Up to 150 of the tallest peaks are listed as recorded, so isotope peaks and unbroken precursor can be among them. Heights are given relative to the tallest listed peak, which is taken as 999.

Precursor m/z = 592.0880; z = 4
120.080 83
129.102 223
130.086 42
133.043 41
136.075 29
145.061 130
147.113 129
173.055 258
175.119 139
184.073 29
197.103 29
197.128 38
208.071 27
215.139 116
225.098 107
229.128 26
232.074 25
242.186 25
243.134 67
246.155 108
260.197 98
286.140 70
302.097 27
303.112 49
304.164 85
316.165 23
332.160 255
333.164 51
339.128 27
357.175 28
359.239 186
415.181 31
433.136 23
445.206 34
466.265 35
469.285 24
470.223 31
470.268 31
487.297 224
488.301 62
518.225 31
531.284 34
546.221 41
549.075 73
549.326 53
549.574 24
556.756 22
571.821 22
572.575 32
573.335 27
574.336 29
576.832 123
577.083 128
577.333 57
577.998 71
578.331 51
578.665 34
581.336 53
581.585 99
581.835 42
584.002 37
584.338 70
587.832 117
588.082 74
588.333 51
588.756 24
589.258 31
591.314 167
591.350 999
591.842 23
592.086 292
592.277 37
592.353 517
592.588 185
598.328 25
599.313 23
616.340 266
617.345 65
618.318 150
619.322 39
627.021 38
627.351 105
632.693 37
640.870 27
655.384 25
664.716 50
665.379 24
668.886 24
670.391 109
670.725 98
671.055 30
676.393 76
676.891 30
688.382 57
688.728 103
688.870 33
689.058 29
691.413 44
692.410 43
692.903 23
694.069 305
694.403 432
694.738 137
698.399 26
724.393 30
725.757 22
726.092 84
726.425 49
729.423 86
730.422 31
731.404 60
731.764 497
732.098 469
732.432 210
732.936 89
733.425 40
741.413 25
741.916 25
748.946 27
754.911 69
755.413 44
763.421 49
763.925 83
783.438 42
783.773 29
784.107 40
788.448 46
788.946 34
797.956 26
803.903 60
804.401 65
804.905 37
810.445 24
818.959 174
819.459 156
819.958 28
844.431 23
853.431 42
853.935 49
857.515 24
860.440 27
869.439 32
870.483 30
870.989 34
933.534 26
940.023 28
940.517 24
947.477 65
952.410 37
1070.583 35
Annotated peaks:
m/z 175.119: y1
m/z 246.155: y2
m/z 359.239: y3
m/z 487.297: y4
m/z 616.340: y5
m/z 729.423: y6
m/z 857.515: y7
m/z 748.946: y12++
m/z 870.483: y14++
m/z 632.693: y15+++
m/z 670.391: y16+++
m/z 694.069: y17+++
m/z 731.764: y18+++
m/z 549.075: y18++++
m/z 173.055: b1
m/z 286.140: b2
m/z 357.175: b3
m/z 869.439: b7
m/z 754.911: b12++
m/z 818.959: b13++
m/z 584.002: b14+++
m/z 940.023: b15++
m/z 627.021: b15+++
m/z 229.128: y2-NH3
m/z 469.285: y4-H2O
m/z 598.328: y5-H2O
m/z 599.313: y5-NH3
m/z 627.351: y10-NH3++
m/z 810.445: b13-NH3++
m/z 145.061: a1
m/z 587.832: p-NH3++++
m/z 592.086: p++++
m/z 215.139: internal EL-CO
m/z 242.186: internal KL
m/z 243.134: internal EL
m/z 488.301: y4 13C
m/z 549.326: y18++++ 13C
m/z 549.574: y18++++ 13C2
m/z 584.338: b14+++ 13C
m/z 588.082: p-NH3++++ 13C
m/z 588.333: p-NH3++++ 13C2
m/z 617.345: y5 13C
m/z 670.725: y16+++ 13C
m/z 671.055: y16+++ 13C2
m/z 694.403: y17+++ 13C
m/z 694.738: y17+++ 13C2
m/z 730.422: y6 13C
m/z 732.098: y18+++ 13C
m/z 732.432: y18+++ 13C2
m/z 755.413: b12++ 13C
m/z 819.459: b13++ 13C
m/z 819.958: b13++ 13C2
m/z 870.989: y14++ 13C
m/z 940.517: b15++ 13C
Matches:
1. (+43.01)-ELALRNELIRQEKLEQLAR - firm
Molecular formula: C101H177N33O32
Mass error: -0.4 ppm
Measured neutral mass: 2364.323 Da

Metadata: The sample material stems from Homo sapiens. Peptides were produced with trypsin as the protease. Fragmentation method: HCD.